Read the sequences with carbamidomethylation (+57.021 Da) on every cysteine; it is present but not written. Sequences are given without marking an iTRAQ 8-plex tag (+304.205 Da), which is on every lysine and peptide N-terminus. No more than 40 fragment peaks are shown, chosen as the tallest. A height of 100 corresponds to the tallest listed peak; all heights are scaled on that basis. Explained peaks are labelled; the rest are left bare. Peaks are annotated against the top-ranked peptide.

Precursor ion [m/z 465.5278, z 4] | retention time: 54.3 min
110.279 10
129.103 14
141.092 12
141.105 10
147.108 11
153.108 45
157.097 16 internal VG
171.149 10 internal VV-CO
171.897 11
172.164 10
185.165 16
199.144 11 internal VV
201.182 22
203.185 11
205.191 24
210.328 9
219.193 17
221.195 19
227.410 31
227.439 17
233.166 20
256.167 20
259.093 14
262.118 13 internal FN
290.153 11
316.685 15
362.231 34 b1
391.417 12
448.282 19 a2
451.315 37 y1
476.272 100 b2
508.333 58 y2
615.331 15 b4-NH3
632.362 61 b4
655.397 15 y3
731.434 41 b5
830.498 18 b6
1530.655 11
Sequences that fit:
- GNVGVVLFNFGK (0.99)
Elemental formula: C73[13C]14H139N21[15N]2O21
Error: -5.7 ppm
Matched intensity: 53%
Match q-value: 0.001
Residues whose order the peaks leave open: V3-G4, L7-N9

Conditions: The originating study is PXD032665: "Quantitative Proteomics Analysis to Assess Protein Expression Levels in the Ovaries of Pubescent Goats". Taxon: Capra hircus. The sample: strain: Anhui white goat; material: ovary; itraq mix: prepubertal and pubertal ovaries. The peptides come from proteins digested with trypsin. MS instrument: Q Exactive HF.